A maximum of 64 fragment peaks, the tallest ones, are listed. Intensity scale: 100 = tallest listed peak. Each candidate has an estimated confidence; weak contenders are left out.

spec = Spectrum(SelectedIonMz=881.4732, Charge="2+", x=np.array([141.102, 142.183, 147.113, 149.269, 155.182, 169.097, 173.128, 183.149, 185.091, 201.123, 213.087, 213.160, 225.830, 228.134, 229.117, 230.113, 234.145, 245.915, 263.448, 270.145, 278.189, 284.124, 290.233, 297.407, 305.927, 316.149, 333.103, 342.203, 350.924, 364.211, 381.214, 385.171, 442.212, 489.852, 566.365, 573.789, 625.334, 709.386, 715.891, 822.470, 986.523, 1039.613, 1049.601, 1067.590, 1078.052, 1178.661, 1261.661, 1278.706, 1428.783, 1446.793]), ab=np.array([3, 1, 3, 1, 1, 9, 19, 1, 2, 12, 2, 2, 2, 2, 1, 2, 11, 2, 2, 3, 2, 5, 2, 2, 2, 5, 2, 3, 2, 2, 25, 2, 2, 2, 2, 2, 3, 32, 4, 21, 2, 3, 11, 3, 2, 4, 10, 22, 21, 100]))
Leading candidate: SLDPATQNLITNIFSK - 99%
Modified residues: none | Molecular formula: C78H128N20O26 | Error: +0.6 ppm | Matched intensity: 83% | Bond coverage: 9 of 15 | Protein match: Protein mono-ADP-ribosyltransferase PARP3 (Parp3, Q3ULW8) | Position in protein: 183-198 | Observed mass: 1760.932 Da | Order not fixed by the main ion series: S1-L2, P4-A5, T6-Q7, N8-L9, T11-I13
Annotation: int PA-CO (141.102); y1 (147.113); int PA (169.097); a2 (173.128); int DP-CO (185.091); b2 (201.123); int DP (213.087); int NL (228.134); int LD (229.117); int TQ (230.113); y2 (234.145); int PAT (270.145); int DPA (284.124); b3 (316.149); y3 (381.214); int DPAT (385.171); int PATQNL (625.334); y6 (709.386); y7 (822.470); y9 (1049.601); y11 (1278.706); y13-H2O (1428.783); y13 (1446.793)

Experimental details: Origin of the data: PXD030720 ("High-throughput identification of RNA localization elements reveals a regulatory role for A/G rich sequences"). Species: Mus musculus. Experimental condition: material: RNA pull-down eluate from differentiated neuronal cell lysate; extract: desthiobiotinylated RNA affinity purification. Proteolysis: trypsin. Recorded on Q Exactive HF. The software merged each recognised isotope cluster into one peak at charge 1.